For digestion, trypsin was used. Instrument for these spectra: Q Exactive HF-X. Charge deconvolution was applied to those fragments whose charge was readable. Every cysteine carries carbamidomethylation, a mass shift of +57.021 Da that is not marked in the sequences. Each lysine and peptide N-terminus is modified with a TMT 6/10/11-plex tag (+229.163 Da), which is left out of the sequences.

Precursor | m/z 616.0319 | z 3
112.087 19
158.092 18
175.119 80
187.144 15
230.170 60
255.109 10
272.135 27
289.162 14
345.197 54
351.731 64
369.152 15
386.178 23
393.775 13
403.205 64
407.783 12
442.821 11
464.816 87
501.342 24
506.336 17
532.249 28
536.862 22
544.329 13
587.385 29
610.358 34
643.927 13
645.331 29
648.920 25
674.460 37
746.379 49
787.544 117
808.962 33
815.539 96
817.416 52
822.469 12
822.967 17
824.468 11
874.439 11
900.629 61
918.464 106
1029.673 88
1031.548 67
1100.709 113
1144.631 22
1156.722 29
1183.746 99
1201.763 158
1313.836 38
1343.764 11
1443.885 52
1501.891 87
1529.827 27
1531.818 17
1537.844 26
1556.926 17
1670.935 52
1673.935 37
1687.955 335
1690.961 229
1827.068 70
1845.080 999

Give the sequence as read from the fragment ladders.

Precursor record: m/z 616.0319 | charge 3+ | neutral mass 1845.074 Da.

y series read C-terminus first; origin at water plus a proton (19.018):
y1 175.119: +156.101 = R
y2 289.162: +114.043 = N
y3 403.205: +114.043 = N
y4 532.249: +129.044 = E
y5 645.331: +113.082 = L/I
y6 746.379: +101.048 = T
y7 817.416: +71.037 = A
y8 918.464: +101.048 = T
y9 1031.548: +113.084 = L/I
y10 1144.631: +113.083 = L/I
y11 1501.891: +357.260 = K(+229.16)
Interval from the last y ion to the full peptide (MH+): 344.19 = D with the terminal +229.16

Beginning at a proton (1.007), read the b ions from the N-terminus:
b1 345.197: +344.190 = D with the terminal +229.16
b3 815.539: +470.342 = possibly K(+229.16) + L/I (order not shown)
b5 1029.673: +214.134 = possibly L/I + T (order not shown)
b6 1100.709: +71.036 = A
b7 1201.763: +101.054 = T
b9 1443.885: +242.122 = possibly E + L/I (order not shown)
From the end of the b ladder to the whole peptide (MH+, less water): 384.19 = a gap of unknown composition

Result: DKILTATIENNR, 1845.073 Da (calculated). Caveat: nothing in these steps tells L from I.

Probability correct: 0.99
Annotated peaks: y1+ (175.119) | y2+ (289.162) | y3+ (403.205) | y4+ (532.249) | y5+ (645.331) | y6+ (746.379) | y7+ (817.416) | y8+ (918.464) | y9+ (1031.548) | y10+ (1144.631) | y11+ (1501.891) | b1+ (345.197) | b2++ (351.731) | b3+ (815.539) | b4++ (464.816) | b5+ (1029.673) | b6+ (1100.709) | b7+ (1201.763) | b9+ (1443.885) | y1-NH3+ (158.092) | y2-NH3+ (272.135) | y3-NH3+ (386.178) | b5-H2O++ (506.336) | b7-H2O+ (1183.746) | b8-H2O++ (648.920) | a2+ (674.460) | a3+ (787.544) | p-NH3+++ (610.358) | Imm-R-NH3 (112.087) | tag ion (230.170)